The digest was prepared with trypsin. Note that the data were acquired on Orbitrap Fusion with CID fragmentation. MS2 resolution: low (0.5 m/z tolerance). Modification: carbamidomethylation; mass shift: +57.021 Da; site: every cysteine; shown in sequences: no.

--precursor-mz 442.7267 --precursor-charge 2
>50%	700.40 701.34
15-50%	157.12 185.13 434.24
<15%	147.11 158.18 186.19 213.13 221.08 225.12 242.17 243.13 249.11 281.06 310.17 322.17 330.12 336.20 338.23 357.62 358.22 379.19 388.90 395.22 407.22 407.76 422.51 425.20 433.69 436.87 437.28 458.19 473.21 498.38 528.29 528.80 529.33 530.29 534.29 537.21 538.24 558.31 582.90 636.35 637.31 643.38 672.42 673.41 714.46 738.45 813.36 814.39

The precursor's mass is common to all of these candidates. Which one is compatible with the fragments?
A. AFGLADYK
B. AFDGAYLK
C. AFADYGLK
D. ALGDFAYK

It's D: ALGDFAYK.

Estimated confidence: 99%
Fragment assignments: {"y6+": 700.40, "y6+ isotope": 701.34, "b2+": 185.13, "a2+": 157.12, "y2+": 310.17, "p-H2O++": 433.69, "b6-NH3+": 558.31, "y5+": 643.38, "y7++": 407.22, "y5++": 322.17, "y4+": 528.29}